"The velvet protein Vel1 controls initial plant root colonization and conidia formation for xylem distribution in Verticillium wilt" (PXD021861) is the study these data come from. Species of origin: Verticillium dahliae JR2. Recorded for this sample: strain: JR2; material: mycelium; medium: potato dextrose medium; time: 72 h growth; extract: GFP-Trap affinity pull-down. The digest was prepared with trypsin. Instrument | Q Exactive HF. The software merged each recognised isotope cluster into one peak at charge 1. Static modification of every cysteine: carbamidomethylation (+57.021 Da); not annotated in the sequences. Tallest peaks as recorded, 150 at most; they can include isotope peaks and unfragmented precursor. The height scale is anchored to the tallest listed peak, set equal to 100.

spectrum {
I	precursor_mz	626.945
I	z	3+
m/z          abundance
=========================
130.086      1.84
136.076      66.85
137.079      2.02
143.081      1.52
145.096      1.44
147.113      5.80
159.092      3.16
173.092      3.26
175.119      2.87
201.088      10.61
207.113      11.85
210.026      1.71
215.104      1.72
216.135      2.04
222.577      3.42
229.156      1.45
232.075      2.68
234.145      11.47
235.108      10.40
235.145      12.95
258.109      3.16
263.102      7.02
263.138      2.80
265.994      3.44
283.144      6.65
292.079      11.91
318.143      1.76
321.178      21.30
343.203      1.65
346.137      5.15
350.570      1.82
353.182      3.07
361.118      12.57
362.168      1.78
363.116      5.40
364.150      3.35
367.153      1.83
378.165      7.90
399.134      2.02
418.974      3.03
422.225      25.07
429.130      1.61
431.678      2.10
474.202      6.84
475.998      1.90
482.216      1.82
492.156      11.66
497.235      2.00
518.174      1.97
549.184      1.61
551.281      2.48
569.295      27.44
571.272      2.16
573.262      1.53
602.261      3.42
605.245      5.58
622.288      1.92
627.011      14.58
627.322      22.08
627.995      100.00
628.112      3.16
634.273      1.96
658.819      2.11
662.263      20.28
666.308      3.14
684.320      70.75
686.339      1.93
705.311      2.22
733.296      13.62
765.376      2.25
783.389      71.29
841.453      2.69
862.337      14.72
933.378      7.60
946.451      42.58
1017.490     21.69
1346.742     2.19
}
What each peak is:
147.11  y1 +K
234.15  y2 +S
321.18  y3 +S
422.23  y4 +T
569.30  y5 +F
684.32  y6 +D
783.39  y7 +V
946.45  y8 +Y
1017.49  y9 +A
292.08  b2 +MC
363.12  b3 +A
492.16  b4 +E
605.25  b5 +L
662.26  b6 +G
733.30  b7 +A
862.34  b8 +E
933.38  b9 +A
130.09  y1-NH3
216.14  y2-H2O
551.28  y5-H2O
666.31  y6-H2O
765.38  y7-H2O
634.27  a6
173.09  internal-AE-CO
201.09  internal-AE
207.11  internal-AY-CO
215.10  internal-VD
232.08  internal-CA
235.11  internal-AY
235.15  internal-YV-CO
258.11  internal-GAE
263.10  internal-DF
263.14  internal-YV
346.14  internal-EAY-H2O
361.12  internal-CAE
362.17  internal-VDF
364.15  internal-EAY
378.17  internal-YVD
474.20  internal-CAEL
136.08  Imm-Y
137.08  Imm-Y 13C
Possible sequences:
1. MCAELGAEAYVDFTSSK | 0.99
PTMs: only the fixed ones; Monoisotopic mass: 1877.8176 Da; Share of listed intensity explained: 73%; Backbone bonds with an ion: 15 of 16; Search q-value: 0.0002; Source protein: alcohol dehydrogenase (BJF96_g4110, A0A2J8CIU0); Position in protein: 212-228; Taxon: Verticillium dahliae; Measured neutral mass: 1877.813 Da